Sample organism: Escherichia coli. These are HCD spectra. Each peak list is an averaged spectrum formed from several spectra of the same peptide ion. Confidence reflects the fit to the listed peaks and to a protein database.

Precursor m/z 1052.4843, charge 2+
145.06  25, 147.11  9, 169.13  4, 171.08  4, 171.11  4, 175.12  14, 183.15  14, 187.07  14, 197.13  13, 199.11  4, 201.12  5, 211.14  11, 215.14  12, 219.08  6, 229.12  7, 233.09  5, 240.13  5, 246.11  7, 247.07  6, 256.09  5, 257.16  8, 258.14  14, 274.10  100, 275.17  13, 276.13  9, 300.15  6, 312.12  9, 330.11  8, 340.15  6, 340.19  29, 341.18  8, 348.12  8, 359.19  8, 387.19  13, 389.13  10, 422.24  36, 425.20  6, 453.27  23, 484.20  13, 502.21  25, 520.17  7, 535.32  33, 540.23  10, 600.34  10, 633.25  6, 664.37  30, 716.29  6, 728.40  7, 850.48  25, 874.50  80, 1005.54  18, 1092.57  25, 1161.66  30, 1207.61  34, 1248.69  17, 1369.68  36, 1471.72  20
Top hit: SGEIDMTYN(deam)SMPIELFQK (0.99)
Modified residues: deamidation on N9 | Elemental formula: C92H142N20O32S2 | Calculated mass: 2102.9540 Da | Intensity explained: 76% | Backbone bonds with an ion: 14 of 17 | Order not fixed by the main ion series: S1-G2, T7-Y8, P12-I13
What each peak is: 274.10 is b3, 874.50 is y7, 422.24 is y3, 1207.61 is y10, 535.32 is y4, 664.37 is y5, 340.19 is int PIE, 145.06 is b2, 502.21 is b5, 1092.57 is y9, 453.27 is int PIEL, 1471.72 is y12, 1005.54 is y8, 258.14 is y2-NH3, 187.07 is int GE, 183.15 is int PI-CO, 484.20 is b5-H2O, 387.19 is b4, 275.17 is y2, 211.14 is int PI, 600.34 is int PIELF, 147.11 is y1, 276.13 is int FQ, 348.12 is int DMT, 257.16 is y2-H2O, 359.19 is a4, 341.18 is int PIE 13C, 330.11 is int DMT-H2O, 229.12 is int ID, 728.40 is int PIELFQ, 246.11 is a3, 716.29 is b7-H2O, 300.15 is int GEI, 219.08 is int SM, 247.07 is int DM, 633.25 is b6, 256.09 is b3-H2O, 201.12 is int ID-CO, 233.09 is int MT